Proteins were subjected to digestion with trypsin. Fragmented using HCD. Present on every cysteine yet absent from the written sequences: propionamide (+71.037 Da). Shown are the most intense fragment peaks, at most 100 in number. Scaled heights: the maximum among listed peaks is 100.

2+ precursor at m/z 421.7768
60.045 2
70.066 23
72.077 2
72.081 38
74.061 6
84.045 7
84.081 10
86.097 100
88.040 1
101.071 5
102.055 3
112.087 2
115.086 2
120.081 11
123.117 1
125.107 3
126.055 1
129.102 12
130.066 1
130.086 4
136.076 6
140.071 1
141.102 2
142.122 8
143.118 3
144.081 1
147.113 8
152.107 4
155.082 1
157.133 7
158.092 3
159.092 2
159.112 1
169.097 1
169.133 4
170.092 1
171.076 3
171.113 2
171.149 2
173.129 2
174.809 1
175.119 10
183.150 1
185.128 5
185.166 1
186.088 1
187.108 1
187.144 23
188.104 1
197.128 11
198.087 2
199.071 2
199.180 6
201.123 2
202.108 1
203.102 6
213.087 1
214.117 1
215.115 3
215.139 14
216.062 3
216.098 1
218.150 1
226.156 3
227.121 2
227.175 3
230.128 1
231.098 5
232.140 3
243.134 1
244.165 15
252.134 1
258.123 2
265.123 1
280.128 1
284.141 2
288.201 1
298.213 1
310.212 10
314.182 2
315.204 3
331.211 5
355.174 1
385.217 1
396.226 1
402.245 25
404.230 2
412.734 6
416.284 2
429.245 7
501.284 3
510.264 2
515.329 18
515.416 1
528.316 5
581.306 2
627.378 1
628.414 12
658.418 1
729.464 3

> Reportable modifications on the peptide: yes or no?
Nope.

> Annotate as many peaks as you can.
imm(L/I) = 86.097; imm(V) = 72.081; y4 = 402.245; a2 = 187.144; y5 = 515.329; b2 = 215.139; y6 = 628.414; b2-H2O = 197.128; y1 = 175.119; b3-H2O = 310.212; int. LA-CO = 157.133; imm(T) = 74.061; int. LL-CO = 199.180; y3 = 331.211; int. LA = 185.128; y1-NH3 = 158.092; int. AV-CO = 143.118; y2-NH3 = 215.115; y7 = 729.464; y2 = 232.140; int. LL = 227.175; int. AV = 171.113; y3-NH3 = 314.182; imm(R-NH3) = 112.087; int. LLA = 298.213; y4-NH3 = 385.217

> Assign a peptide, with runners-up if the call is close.
LTLLAVGR (prob. 99%)

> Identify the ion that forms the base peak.
At m/z 86.097 the ion is imm(L/I), which denotes the immonium ion of leucine or isoleucine.

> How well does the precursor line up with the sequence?
Calculated m/z: 421.7765; error: +0.6 ppm.

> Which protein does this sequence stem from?
ATP-dependent RNA helicase (PANT1444_LOCUS13631, A0A7S0EV61, Phaeocystis antarctica), residues 428 to 435.

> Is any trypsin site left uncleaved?
None present.